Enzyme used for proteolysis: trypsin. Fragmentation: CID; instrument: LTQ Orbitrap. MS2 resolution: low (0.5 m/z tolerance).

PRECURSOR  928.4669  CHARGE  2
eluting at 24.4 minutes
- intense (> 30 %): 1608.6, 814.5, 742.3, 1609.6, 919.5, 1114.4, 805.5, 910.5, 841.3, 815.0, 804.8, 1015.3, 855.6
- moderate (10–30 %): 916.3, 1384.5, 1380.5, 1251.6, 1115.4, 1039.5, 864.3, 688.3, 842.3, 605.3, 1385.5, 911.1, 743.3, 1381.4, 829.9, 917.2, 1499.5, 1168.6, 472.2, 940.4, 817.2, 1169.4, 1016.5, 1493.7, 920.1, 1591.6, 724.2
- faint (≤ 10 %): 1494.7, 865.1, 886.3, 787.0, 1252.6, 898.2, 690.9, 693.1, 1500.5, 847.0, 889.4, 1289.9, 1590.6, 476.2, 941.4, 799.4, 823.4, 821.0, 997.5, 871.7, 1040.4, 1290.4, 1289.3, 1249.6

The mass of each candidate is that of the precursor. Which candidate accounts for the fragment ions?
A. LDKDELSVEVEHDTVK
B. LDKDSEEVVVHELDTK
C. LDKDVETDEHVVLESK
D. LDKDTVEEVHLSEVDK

B
Ion matches (b and y): 8 for A, 25 for B, 13 for C and 7 for D.

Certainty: 99%
Identified fragments: 476.2 (y_4), 605.3 (y_5), 742.3 (y_6), 841.3 (y_7), 940.4 (y_8), 1039.5 (y_9), 1168.6 (y_10), 1384.5 (y_12), 1499.5 (y_13), 814.5 (y_14++), 871.7 (y_15++), 472.2 (b_4), 688.3 (b_6), 817.2 (b_7), 916.3 (b_8), 1015.3 (b_9), 1114.4 (b_10), 1251.6 (b_11), 1380.5 (b_12), 1493.7 (b_13), 1608.6 (b_14), 804.8 (b_14++), 855.6 (b_15++), 724.2 (y_6-H2O), 823.4 (y_7-H2O), 799.4 (b_7-H2O), 898.2 (b_8-H2O), 1590.6 (b_14-H2O), 1591.6 (b_14-NH3), 919.5 (prec-H2O++), 743.3 (y_6 isotope), 842.3 (y_7 isotope), 917.2 (b_8 isotope), 941.4 (y_8 isotope), 1016.5 (b_9 isotope), 1040.4 (y_9 isotope), 1115.4 (b_10 isotope), 1169.4 (y_10 isotope), 1252.6 (b_11 isotope), 1381.4 (b_12 isotope), 1385.5 (y_12 isotope), 1494.7 (b_13 isotope), 1500.5 (y_13 isotope), 1609.6 (b_14 isotope)